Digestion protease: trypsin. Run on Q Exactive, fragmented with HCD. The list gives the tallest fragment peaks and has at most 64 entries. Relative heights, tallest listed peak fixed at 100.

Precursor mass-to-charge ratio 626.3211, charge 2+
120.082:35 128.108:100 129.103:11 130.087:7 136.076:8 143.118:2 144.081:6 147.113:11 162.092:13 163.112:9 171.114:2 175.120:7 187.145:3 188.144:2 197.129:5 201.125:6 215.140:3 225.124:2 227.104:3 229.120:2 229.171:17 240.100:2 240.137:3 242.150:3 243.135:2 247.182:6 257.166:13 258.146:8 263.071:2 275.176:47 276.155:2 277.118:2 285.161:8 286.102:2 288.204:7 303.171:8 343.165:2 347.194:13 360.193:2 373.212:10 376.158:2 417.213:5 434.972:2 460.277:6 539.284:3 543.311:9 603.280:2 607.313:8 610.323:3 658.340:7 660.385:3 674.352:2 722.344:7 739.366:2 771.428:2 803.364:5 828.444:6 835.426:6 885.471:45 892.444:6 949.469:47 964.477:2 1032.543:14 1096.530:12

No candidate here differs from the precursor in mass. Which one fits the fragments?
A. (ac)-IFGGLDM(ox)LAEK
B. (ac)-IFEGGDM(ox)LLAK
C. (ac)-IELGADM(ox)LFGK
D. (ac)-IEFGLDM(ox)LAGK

The peptide is (ac)-IFGGLDM(ox)LAEK (A). The number of matched b and y ions is 13 for A, 4 for B, 2 for C and 3 for D.

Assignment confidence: 0.85
Annotation:
a1: 128.108
y9: 949.469
a2: 275.176
y9-CH4SO: 885.471
F immonium: 120.082
y10-CH4SO: 1032.543
y3: 347.194
y10: 1096.530
y1: 147.113
y1-H2O: 129.103
y5-CH4SO: 543.311
y5: 607.313
b2: 303.171
y2-H2O: 258.146
b2-H2O: 285.161
y6: 722.344
y1-NH3: 130.087
y6-CH4SO: 658.340
LD-CO internal: 201.125
y7: 835.426
y8-CH4SO: 828.444
y8: 892.444
y4: 460.277
b4: 417.213
GL internal: 171.114
LD internal: 229.120
b3: 360.193
y2: 276.155
DM(ox) internal: 263.071
y7-CH4SO: 771.428
GL-CO internal: 143.118